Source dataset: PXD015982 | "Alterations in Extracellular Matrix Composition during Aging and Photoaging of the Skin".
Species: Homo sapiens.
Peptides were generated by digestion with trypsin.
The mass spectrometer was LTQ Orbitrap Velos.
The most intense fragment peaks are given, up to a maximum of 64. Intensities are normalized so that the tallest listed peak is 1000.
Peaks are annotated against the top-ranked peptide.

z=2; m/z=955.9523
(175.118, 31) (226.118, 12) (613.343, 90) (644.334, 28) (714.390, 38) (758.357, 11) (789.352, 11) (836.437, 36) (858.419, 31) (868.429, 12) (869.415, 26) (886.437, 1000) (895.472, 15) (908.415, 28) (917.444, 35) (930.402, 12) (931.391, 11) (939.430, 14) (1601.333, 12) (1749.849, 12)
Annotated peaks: -
Candidate peptides: none found